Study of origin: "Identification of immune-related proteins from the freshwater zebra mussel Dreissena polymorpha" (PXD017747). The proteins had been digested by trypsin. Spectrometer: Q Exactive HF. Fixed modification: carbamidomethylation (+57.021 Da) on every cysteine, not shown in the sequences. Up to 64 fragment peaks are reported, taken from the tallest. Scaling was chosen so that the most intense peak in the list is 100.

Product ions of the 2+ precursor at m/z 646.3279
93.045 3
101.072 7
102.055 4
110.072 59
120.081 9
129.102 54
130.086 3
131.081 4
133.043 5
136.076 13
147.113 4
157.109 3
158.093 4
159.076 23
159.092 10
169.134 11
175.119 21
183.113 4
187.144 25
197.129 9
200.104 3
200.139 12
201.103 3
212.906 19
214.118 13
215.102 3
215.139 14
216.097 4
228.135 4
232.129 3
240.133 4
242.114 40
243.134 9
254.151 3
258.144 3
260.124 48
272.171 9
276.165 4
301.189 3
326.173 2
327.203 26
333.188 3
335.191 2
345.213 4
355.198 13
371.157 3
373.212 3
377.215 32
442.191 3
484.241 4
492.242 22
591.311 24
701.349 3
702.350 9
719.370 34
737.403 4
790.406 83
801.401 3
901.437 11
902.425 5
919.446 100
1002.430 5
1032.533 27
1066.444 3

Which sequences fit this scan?
TGTIEAQVDTTR, very high

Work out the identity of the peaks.
919.446 = y8, 790.406 = y7, 260.124 = b3, 242.114 = b3-18, 719.370 = y6, 377.215 = y3, 1032.533 = y9, 187.144 = int(TI-28), 591.311 = y5, 159.076 = b2, 492.242 = y4, 175.119 = y1, 215.139 = int(TI), 355.198 = b4-18, 200.139 = int(QV-28), 901.437 = y8-18, 197.129 = int(TI-18), 243.134 = int(IE), 702.350 = y6-17, 101.072 = imm. Q, 902.425 = y8-17, 131.081 = a2, 345.213 = a4, 484.241 = b5-18, 158.093 = y1-17, 276.165 = y2, 228.135 = int(QV), 102.055 = imm. E, 232.129 = a3, 215.102 = int(VD), 701.349 = b7, 157.109 = y1-18, 373.212 = b4, 200.104 = int(AQ)

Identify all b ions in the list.
b2, b3, b4 and b7.